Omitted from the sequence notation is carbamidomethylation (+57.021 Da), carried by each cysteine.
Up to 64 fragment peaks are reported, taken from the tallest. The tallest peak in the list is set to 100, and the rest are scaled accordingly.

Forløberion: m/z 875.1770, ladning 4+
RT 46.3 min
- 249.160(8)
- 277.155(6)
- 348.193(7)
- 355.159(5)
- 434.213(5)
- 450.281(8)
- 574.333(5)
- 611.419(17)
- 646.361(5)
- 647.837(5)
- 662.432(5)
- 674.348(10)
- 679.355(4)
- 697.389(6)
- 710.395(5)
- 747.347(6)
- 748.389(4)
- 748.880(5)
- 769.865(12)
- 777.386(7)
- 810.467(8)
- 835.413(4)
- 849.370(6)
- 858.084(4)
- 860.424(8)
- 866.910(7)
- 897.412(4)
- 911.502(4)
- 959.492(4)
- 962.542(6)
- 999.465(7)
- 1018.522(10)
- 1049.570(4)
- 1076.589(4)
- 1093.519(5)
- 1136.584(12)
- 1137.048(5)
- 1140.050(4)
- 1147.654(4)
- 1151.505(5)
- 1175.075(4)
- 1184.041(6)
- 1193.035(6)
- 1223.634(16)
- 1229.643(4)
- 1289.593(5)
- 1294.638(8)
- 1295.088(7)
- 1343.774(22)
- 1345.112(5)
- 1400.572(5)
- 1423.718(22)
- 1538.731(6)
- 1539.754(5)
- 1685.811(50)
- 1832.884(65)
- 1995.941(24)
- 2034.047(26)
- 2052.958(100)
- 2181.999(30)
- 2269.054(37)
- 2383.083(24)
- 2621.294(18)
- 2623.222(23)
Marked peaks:
m/z 2052.958: y18
m/z 1832.884: y16
m/z 1685.811: y15
m/z 2269.054: y20
m/z 2181.999: y19
m/z 1995.941: y17
m/z 2383.083: y21
m/z 1423.718: y13
m/z 1223.634: y11
m/z 1136.584: y10
m/z 769.865: y14^2+
m/z 450.281: y3
m/z 810.467: b7
m/z 962.542: y8
m/z 697.389: b6
m/z 1538.731: y14
m/z 1345.112: b25-18^2+
m/z 647.837: y12^2+
m/z 1093.519: b19-18^2+
m/z 355.159: internal PEQ
m/z 662.432: y5
m/z 911.502: b8
m/z 1049.570: y9
m/z 1229.643: b11
Proposed sequence: LTKPEQLTGFNSEGYFFDEASSSNGELVFKR
ID confidence: confident
Mods: none
Precursor error: +0.1 ppm
Matched intensity: 60%
Bond coverage: 19 of 30
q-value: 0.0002
Precursor neutral mass: 3496.679 Da
Residues the ladder does not order: L1-Q6, G9-F10, N24-E26, L27-V28, F29-R31

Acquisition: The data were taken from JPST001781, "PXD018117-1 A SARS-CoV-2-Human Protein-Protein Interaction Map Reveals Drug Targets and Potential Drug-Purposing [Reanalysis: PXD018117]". Enzymatic digestion was performed using trypsin. Data were collected on Q Exactive Plus.